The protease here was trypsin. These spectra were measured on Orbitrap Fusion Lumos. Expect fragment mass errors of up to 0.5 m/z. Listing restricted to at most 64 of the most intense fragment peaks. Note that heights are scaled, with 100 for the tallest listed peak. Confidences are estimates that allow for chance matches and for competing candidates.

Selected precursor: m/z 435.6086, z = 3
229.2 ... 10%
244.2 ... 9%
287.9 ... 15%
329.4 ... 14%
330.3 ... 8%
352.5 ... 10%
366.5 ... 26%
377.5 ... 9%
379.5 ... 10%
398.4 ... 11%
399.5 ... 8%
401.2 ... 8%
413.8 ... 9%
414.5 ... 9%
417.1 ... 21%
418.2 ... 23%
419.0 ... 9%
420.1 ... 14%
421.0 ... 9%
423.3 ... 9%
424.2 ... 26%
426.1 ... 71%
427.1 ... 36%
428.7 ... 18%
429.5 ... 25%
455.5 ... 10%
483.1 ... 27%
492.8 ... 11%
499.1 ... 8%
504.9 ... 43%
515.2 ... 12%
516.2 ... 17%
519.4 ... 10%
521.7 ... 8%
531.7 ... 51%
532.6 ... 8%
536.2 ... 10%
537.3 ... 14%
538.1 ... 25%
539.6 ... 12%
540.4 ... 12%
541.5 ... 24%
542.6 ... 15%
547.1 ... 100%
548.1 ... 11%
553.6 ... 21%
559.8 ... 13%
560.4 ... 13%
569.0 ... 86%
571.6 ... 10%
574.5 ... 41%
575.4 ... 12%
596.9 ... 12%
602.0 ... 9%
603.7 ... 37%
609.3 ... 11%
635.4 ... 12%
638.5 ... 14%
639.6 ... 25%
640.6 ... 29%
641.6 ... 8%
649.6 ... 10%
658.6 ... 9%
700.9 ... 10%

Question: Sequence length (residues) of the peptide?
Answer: Number of residues: 11.

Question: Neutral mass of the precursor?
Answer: The neutral mass is 1303.804 Da, from (m/z − 1.00728) × 3.

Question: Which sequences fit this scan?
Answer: VLKPPPVWLQK
Conf.: probable, 90%
Other candidates: nothing close

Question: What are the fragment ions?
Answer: 366.5 b7++ | 483.1 y8++ | 547.1 y9++ | 574.5 y4 | 575.4 y4 isotope | 603.7 y10++

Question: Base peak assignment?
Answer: m/z: 547.1 | Ion: y9++ | Description: the last 9 residues (KPPPVWLQK), charge 2+

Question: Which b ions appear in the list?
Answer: b7.

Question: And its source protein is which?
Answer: Uncharacterized protein (SELMODRAFT_150177, D8RV11), residues 124 to 134 (shared; other genes: 1).